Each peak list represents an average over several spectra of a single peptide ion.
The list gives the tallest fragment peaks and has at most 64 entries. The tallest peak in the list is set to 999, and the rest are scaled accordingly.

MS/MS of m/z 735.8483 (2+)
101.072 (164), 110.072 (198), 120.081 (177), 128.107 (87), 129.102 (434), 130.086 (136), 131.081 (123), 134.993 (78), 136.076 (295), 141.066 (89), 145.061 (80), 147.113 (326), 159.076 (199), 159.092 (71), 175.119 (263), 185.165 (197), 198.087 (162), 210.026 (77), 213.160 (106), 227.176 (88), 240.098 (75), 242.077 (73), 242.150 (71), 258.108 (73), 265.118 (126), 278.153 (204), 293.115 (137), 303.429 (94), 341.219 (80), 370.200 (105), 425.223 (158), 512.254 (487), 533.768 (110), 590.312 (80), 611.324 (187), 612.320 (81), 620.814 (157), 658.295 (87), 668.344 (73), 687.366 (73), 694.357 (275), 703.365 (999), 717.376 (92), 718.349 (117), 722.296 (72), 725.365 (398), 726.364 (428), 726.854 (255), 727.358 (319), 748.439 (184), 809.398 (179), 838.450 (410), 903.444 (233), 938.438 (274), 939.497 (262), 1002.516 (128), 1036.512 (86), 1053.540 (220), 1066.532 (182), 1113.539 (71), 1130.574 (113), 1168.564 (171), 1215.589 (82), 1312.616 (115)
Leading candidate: ATGSDNSLNVSFMK - secure, 99%
Elemental formula: C61H99N17O23S | Calculated monoisotopic mass: 1469.6820 Da | Matched intensity: 26%
Peaks accounted for:
101.072 164 unassigned
110.072 198 unassigned
120.081 177 immonium F
128.107 87 unassigned
129.102 434 y1-H2O
130.086 136 y1-NH3
131.081 123 unassigned
134.993 78 unassigned
136.076 295 unassigned
141.066 89 unassigned
145.061 80 unassigned
147.113 326 y1
159.076 199 unassigned
159.092 71 unassigned
175.119 263 unassigned
185.165 197 unassigned
198.087 162 unassigned
210.026 77 unassigned
213.160 106 unassigned
227.176 88 unassigned
240.098 75 unassigned
242.077 73 unassigned
242.150 71 unassigned
258.108 73 unassigned
265.118 126 unassigned
278.153 204 y2
293.115 137 unassigned
303.429 94 unassigned
341.219 80 unassigned
370.200 105 unassigned
425.223 158 y3
512.254 487 y4
533.768 110 unassigned
590.312 80 unassigned
611.324 187 y5
612.320 81 y5 isotope
620.814 157 unassigned
658.295 87 unassigned
668.344 73 unassigned
687.366 73 unassigned
694.357 275 unassigned
703.365 999 unassigned
717.376 92 unassigned
718.349 117 unassigned
722.296 72 unassigned
725.365 398 y6
726.364 428 unassigned
726.854 255 unassigned
727.358 319 unassigned
748.439 184 unassigned
809.398 179 unassigned
838.450 410 y7
903.444 233 unassigned
938.438 274 unassigned
939.497 262 unassigned
1002.516 128 unassigned
1036.512 86 unassigned
1053.540 220 unassigned
1066.532 182 unassigned
1113.539 71 unassigned
1130.574 113 unassigned
1168.564 171 unassigned
1215.589 82 unassigned
1312.616 115 unassigned

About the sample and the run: The sample derives from Escherichia coli. Ion dissociation was performed by HCD.